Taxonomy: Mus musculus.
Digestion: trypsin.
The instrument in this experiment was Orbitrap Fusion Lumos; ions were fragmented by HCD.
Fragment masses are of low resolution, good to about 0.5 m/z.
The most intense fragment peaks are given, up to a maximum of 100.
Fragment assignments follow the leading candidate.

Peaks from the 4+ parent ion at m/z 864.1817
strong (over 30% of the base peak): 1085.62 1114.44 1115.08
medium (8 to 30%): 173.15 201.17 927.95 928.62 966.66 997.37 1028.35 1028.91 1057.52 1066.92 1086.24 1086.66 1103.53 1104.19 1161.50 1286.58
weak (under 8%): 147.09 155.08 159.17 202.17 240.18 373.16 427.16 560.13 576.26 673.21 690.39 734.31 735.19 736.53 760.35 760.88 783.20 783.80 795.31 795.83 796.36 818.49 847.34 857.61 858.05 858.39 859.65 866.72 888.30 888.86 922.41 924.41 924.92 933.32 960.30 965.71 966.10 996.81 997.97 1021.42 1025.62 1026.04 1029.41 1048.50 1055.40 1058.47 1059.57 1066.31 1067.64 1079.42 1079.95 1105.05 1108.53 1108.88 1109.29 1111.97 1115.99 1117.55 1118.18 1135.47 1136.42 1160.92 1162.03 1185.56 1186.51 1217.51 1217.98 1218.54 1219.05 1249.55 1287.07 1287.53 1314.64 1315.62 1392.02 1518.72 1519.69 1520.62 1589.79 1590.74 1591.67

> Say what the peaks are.
427.16 y3 +C(cam)TF, 734.31 y6 +HGL, 847.34 y7 +L, 1057.52 y9 +PI, 1185.56 y10 +K, 1314.64 y11 +E, 1518.72 y13 +GF, 1103.53 y20++, 1161.50 y21++ +D, 1286.58 y23++ +HI, 927.95 y25+++ +PL, 1085.62 y29+++, 1114.44 y30+++ +S, 201.17 b2 +LS, 373.16 b4 +GD, 673.21 b6 +WN, 240.18 b3-H2O, 173.15 a2, 997.37 y18++ or b19++, 159.17 imm(W), 735.19 y6 isotope, 1058.47 y9 isotope, 1186.51 y10 isotope, 1315.62 y11 isotope

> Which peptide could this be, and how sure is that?
1) LSGDWNPLHIDPDFASVAGFEKPILHGLC(cam)TF (prob. 99%)

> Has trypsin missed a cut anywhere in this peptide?
Zero.

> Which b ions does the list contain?
b2, b4 and b6.

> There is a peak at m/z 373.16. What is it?
The ion b4 gives the peak at m/z 373.16; it corresponds to the first 4 residues (LSGD), charge 1+.